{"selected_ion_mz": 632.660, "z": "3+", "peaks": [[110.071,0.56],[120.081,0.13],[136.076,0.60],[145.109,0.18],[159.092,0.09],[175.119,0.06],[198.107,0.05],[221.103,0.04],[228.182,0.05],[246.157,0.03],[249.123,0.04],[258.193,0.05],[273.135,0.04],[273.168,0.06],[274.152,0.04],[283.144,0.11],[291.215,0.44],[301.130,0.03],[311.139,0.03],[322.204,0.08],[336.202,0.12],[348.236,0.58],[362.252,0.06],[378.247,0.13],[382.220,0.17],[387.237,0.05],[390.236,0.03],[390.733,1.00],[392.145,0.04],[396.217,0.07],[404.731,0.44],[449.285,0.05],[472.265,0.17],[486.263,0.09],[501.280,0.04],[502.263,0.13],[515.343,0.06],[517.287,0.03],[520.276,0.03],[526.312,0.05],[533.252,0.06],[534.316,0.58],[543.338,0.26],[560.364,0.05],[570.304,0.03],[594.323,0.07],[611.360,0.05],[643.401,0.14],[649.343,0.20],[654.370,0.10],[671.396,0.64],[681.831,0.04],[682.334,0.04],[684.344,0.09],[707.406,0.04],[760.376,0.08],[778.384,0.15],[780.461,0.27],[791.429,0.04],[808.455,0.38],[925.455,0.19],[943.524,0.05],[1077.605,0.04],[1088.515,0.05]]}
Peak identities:
mz,ion
110.071,Imm-H
120.081,Imm-F
136.076,Imm-Y
145.109,intact tag
159.092,Imm-W
273.135,internal HY-CO
283.144,internal YF-CO
291.215,y1
301.130,internal HY
311.139,internal YF
336.202,b4++
348.236,y2
392.145,internal FED
396.217,b5-NH3++
404.731,b5++
486.263,b6++
515.343,a3
517.287,y3-NH3
526.312,b3-NH3
534.316,y3
543.338,b3
643.401,a4
649.343,y4
654.370,b4-NH3
671.396,b4
681.831,b9++
682.334,b9++ iso1
760.376,y5-H2O
778.384,y5
780.461,a5
791.429,b5-NH3
808.455,b5
925.455,y6
1088.515,y7
First choice: [iTRAQ4plex]-RIEQHYFEDWGK[iTRAQ4plex], 0.99
PTMs: an iTRAQ 4-plex tag on the N-terminus and an iTRAQ 4-plex tag on K12; Monoisotopic mass: 1894.9570 Da; Share of listed intensity explained: 71%; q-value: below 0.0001; Protein: Metaxin-2 (Mtx2, O88441); Location: 248-259; Protein's organism: Mus musculus; Precursor neutral mass: 1894.958 Da; Order taken from the database: R1-E3

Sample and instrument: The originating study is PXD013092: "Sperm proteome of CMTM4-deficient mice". Species of origin: Mus musculus. The sample: material: sperm; itraq mix: Cmtm4 knockout and wild type. Enzyme used for proteolysis: trypsin. The instrument used was Q Exactive.